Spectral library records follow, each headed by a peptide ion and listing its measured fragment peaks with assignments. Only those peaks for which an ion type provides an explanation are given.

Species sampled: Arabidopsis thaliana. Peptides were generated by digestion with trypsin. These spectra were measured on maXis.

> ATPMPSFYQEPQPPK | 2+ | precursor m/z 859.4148
270.145  10 "b3"
341.218  15 "y3"
401.183  10 "b4"
560.253  9 "PMPSF internal"
566.330  9 "y5"
659.328  94 "y11^2"
695.370  7 "y6"
724.849  6 "y12^2"
773.375  100 "y13^2"
823.430  8 "y7"
850.404  27 "precursor-H2O^2"
986.487  27 "y8"
1134.503  6 "b10-H2O"
1317.648  89 "y11"
Confidence: 99%

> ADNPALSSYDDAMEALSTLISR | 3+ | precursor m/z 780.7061
262.153  13 "y2"
282.181  26 "PAL internal"
302.096  32 "DDA internal"
375.236  23 "y3"
488.316  45 "y4"
565.262  37 "b6-NH3"
582.282  51 "b6"
669.317  14 "b7"
676.396  100 "y6"
789.479  64 "y7"
860.518  31 "y8"
902.388  19 "b9-NH3"
989.549  22 "y9"
1034.438  13 "b10"
1120.612  14 "y10"
1551.642  12 "b15"
Confidence: 99%